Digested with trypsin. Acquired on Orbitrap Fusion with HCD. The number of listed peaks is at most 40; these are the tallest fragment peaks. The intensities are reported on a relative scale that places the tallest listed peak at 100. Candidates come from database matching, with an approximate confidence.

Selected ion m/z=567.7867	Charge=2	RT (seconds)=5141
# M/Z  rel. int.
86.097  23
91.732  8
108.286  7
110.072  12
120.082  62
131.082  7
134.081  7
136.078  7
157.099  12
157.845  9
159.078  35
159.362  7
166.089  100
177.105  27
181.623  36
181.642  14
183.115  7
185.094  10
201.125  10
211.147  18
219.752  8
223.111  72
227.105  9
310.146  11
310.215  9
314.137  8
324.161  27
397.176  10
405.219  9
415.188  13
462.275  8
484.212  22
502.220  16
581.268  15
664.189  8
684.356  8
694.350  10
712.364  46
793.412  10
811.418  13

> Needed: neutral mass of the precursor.
The calculation (m/z − 1.00728) × 2 returns 1133.559 Da.

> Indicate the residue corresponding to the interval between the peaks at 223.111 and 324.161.
gap=101.050; residue=threonine (T); residue mass=101.048

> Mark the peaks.
86.097: imm(L/I)
120.082: imm(F)
131.082: internal TG-28
157.099: a2
159.078: internal TG
166.089: y1
183.115: internal VT-18
185.094: b2
201.125: internal VT
211.147: internal PI
223.111: y2
227.105: internal PE
310.215: internal PIV
314.137: b3
324.161: y3
397.176: b4-18
405.219: y4-18
415.188: b4
484.212: b5-18
502.220: b5
581.268: b6-18
694.350: b7-18
712.364: b7
793.412: b8-18
811.418: b8

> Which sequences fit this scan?
SPETSPIVTGF (almost certain, 99%)

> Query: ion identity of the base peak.
The ion y1 accounts for m/z 166.089: the last residue (F), charge 1+.

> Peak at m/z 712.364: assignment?
The peak at m/z 712.364 is the ion b7, which here means the first 7 residues (SPETSPI), charge 1+.